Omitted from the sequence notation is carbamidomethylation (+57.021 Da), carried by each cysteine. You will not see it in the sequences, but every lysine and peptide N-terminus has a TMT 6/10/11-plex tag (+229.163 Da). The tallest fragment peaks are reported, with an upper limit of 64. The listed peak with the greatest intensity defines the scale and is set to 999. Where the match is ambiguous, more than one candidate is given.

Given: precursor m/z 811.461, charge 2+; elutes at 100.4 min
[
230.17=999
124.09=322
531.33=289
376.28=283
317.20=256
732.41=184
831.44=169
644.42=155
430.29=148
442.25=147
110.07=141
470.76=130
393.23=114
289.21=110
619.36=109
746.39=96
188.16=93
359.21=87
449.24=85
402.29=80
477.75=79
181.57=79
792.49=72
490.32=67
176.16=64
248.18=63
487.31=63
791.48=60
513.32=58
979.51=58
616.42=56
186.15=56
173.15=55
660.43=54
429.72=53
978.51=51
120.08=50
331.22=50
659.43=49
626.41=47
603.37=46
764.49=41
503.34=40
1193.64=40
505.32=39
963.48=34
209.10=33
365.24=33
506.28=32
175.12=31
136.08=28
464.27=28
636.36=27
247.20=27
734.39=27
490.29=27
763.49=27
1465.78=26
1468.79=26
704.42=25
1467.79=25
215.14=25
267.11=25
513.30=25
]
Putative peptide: SITLFPDENK, 99%
Calculated mass: 1620.9129 Da; Taxon: Mus musculus; Order not fixed by the main ion series: none
Peak labels: 120.08 imm. F, 230.17 cleaved tag, 289.21 a1+, 317.20 b1+, 376.28 y1+, 402.29 a2+, 430.29 b2+, 490.32 y2+, 503.34 a3+, 513.32 b3-H2O+, 531.33 b3+, 616.42 a4+, 619.36 y3+, 626.41 b4-H2O+, 644.42 b4+, 734.39 y4+, 763.49 a5+, 791.48 b5+, 831.44 y5+, 978.51 y6+, 979.51 y6+ isotope

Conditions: Sample from Mus musculus. The proteins had been digested by trypsin. MS2 spectra: HCD, acquired on Orbitrap Eclipse.